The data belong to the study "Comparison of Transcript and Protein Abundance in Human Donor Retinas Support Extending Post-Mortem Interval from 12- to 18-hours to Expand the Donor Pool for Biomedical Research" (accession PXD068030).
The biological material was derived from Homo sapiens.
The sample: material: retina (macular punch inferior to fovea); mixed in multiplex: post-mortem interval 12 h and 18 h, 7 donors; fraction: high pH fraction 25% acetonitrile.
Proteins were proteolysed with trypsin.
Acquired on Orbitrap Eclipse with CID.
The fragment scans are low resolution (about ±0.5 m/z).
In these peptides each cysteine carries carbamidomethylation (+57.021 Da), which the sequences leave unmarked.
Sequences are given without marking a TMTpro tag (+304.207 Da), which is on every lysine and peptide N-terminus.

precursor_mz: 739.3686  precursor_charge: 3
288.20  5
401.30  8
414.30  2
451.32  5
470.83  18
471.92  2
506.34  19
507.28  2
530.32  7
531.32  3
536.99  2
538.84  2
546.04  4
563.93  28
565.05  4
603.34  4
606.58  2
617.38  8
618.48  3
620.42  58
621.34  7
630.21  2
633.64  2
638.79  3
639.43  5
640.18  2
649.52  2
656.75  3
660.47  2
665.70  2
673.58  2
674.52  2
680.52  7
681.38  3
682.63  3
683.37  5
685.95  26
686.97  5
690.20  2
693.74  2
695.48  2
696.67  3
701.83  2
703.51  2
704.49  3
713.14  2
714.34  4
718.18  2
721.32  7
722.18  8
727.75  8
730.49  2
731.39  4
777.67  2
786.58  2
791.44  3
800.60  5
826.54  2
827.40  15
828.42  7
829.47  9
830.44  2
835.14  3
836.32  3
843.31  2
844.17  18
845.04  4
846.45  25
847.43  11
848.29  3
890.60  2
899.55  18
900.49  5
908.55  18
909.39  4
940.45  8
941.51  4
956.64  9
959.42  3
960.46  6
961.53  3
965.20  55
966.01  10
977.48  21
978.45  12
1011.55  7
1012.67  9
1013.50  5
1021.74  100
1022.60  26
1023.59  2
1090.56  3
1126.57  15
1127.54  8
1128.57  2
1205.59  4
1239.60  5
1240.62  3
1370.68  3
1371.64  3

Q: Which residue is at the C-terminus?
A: Arginine, R.

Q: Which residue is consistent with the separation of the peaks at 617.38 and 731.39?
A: A difference of 114.01 is observed; it matches asparagine (N), residue mass 114.04.

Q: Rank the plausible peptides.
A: EMDFLADLMDNSELIR
Match confidence: confident

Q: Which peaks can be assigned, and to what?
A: 288.20 is y(2) | 401.30 is y(3) | 530.32 is y(4) | 617.38 is y(5) | 731.39 is y(6) | 846.45 is y(7) | 977.48 is y(8) | 1090.56 is y(9) | 1205.59 is y(10) | 603.34 is y(10)^2+ | 638.79 is y(11)^2+ | 695.48 is y(12)^2+ | 827.40 is b(4) | 940.45 is b(5) | 470.83 is b(5)^2+ | 1011.55 is b(6) | 506.34 is b(6)^2+ | 1126.57 is b(7) | 563.93 is b(7)^2+ | 1239.60 is b(8) | 620.42 is b(8)^2+ | 1370.68 is b(9) | 685.95 is b(9)^2+ | 844.17 is b(12)^2+ | 908.55 is b(13)^2+ | 965.20 is b(14)^2+ | 1021.74 is b(15)^2+ | 714.34 is y(6)-17 | 829.47 is y(7)-17 | 959.42 is y(8)-18 | 960.46 is y(8)-17 | 899.55 is b(13)-18^2+ | 1012.67 is b(15)-18^2+ | 531.32 is y(4) iso1 | 618.48 is y(5) iso1 | 830.44 is y(7)-17 iso1 | 847.43 is y(7) iso1 | 941.51 is b(5) iso1 | 961.53 is y(8)-17 iso1 | 978.45 is y(8) iso1 | 1127.54 is b(7) iso1 | 1240.62 is b(8) iso1 | 1371.64 is b(9) iso1